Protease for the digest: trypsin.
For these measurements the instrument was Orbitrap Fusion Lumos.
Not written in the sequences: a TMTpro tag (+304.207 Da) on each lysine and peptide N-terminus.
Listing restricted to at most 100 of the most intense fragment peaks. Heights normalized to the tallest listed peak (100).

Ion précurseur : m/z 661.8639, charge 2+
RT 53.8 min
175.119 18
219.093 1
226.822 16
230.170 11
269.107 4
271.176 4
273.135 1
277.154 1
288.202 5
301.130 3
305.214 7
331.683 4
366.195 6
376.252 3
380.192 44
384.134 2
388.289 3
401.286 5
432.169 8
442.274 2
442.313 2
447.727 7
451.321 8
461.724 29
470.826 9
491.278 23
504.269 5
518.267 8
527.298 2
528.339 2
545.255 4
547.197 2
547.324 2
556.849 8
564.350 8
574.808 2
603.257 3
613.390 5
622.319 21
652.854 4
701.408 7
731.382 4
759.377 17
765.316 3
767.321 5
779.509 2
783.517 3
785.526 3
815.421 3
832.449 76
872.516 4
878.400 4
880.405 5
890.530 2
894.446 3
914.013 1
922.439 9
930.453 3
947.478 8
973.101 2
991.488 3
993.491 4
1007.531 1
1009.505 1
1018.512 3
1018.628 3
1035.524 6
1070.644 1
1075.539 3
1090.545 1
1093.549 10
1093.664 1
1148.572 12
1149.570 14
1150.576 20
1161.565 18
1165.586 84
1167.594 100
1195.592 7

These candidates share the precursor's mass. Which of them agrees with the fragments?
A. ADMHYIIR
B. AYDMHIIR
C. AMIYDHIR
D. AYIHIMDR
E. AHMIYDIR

ADMHYIIR, choice A.

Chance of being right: 99%
Identified fragments:
175.119 y1
269.107 MH internal
271.176 y2-NH3
273.135 HY-CO internal
277.154 YI internal
288.202 y2
301.130 HY internal
305.214 whole tag
376.252 b1
380.192 b4++
384.134 DMH internal
401.286 y3
432.169 MHY internal
461.724 b5++
491.278 b2
518.267 b6++
527.298 HYII internal
545.255 MHYI internal
547.197 DMHY internal
547.324 y4-NH3
564.350 y4
574.808 b7++
622.319 b3
652.854 prec-H2O++
701.408 y5
731.382 a4
759.377 b4
815.421 y6-NH3
832.449 y6
894.446 a5
922.439 b5
930.453 y7-NH3
947.478 y7
1007.531 a6
1035.524 b6